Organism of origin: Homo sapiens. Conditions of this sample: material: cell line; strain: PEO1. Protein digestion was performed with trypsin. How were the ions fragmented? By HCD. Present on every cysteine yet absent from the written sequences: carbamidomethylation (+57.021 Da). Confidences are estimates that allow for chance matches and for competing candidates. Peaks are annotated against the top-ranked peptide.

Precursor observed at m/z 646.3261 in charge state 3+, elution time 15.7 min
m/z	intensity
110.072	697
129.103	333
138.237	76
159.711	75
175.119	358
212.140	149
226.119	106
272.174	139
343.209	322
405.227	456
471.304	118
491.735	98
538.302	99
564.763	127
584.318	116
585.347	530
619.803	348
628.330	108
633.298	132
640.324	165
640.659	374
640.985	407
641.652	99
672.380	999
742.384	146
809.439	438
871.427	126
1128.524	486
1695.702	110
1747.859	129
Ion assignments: 175.119: y(1) +R; 272.174: y(2) +P; 343.209: y(3) +A; 471.304: y(4) +K; 585.347: y(5) +N; 672.380: y(6) +S; 809.439: y(7) +H; 405.227: y(7)^2+; 742.384: b(6); 871.427: b(7) +E; 1128.524: b(9) +QE; 564.763: b(9)^2+; 633.298: b(10)^2+ +H; 491.735: b(8)-17^2+; 640.324: precursor-18^3+; 110.072: immonium H; 640.659: precursor-18^3+ isotope
Peptide matches:
- KAQREEEQEHSNKAPR 99%
Calculated mass: 1935.9511 Da
Precursor error: +2.8 ppm
Backbone bonds with an ion: 9 of 15
Protein match: Nucleolar GTP-binding protein 2 (GNL2, Q13823)
Protein positions: 660-675
Measured neutral mass: 1935.956 Da
Order taken from the database: K1-E6, Q8-E9